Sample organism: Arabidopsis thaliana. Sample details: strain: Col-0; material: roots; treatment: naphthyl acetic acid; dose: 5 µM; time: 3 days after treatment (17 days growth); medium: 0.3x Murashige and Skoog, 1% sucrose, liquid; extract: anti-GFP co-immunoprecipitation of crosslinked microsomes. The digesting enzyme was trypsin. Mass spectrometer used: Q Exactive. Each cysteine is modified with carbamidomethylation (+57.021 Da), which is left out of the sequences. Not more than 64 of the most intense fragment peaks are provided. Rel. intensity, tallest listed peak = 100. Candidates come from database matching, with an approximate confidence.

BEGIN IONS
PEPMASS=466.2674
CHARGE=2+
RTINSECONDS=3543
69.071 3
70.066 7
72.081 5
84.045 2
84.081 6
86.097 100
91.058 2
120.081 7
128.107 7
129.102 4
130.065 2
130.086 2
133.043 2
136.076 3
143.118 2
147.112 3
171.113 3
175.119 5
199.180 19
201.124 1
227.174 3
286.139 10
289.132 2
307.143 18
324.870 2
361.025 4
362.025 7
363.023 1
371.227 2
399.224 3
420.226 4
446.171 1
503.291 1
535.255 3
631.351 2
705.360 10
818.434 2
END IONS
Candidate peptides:
1. ILGLDICK	99%
Calculated monoisotopic mass: 930.5208 Da | Precursor mass error: -0.6 ppm | Intensity explained: 76% | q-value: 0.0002
Fragment matches:
84.081 → K-17 immonium
86.097 → L/I immonium
129.102 → y1-18
130.086 → y1-17
133.043 → C(cam) immonium
143.118 → int(LG-28)
147.112 → y1
171.113 → int(LG)
199.180 → a2
227.174 → b2
286.139 → int(GLD)
289.132 → y2-18
307.143 → y2
399.224 → int(LGLD)
420.226 → y3
535.255 → y4
705.360 → y6
818.434 → y7